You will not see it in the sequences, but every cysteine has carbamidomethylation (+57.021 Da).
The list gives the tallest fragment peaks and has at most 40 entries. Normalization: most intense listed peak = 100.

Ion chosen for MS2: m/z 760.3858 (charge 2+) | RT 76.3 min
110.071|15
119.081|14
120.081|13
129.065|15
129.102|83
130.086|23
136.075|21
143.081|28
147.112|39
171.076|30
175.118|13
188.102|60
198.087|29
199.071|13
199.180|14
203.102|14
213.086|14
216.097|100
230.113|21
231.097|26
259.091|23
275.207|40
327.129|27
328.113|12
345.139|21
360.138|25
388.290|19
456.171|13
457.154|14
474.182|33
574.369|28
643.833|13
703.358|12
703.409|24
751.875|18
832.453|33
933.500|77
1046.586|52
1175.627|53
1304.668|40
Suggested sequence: NTEELTEEWLKK, probability 99%
Theoretical neutral mass: 1518.7566 Da
Intensity explained: 84%
Bonds covered: 11 of 11
Neutral mass: 1518.757 Da
Order not fixed by the main ion series: none
Marked peaks: 216.097 -> b2 | 129.102 -> y1-H2O | 933.500 -> y7 | 188.102 -> a2 | 1175.627 -> y9 | 1046.586 -> y8 | 275.207 -> y2 | 1304.668 -> y10 | 147.112 -> y1 | 832.453 -> y6 | 474.182 -> b4 | 198.087 -> b2-H2O | 574.369 -> y4 | 327.129 -> b3-H2O | 231.097 -> int. TE | 360.138 -> int. TEE | 703.409 -> y5 | 259.091 -> int. EE | 130.086 -> y1-NH3 | 345.139 -> b3 | 388.290 -> y3 | 751.875 -> prec-NH3^2+ | 457.154 -> b4-NH3 | 213.086 -> int. TE-H2O | 203.102 -> int. TE-CO | 643.833 -> y10-H2O^2+ | 456.171 -> b4-H2O | 199.071 -> b2-NH3 | 328.113 -> b3-NH3 | 703.358 -> y11^2+

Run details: The sample material stems from Sparus aurata. Gilthead seabream were exposed to mild and more intense levels of different stressors (overcrowding, repeated net-handling, hypoxia) in triplicate tanks, with four fish per tank sampled. Skin mucus proteomes were profiled by shotgun proteomics to find minimally invasive stress biomarkers and stress-related pathway changes. Conditions of this sample: material: skin mucus; treatment: hypoxia. Peptides were produced with trypsin as the protease. Spectra from Q Exactive.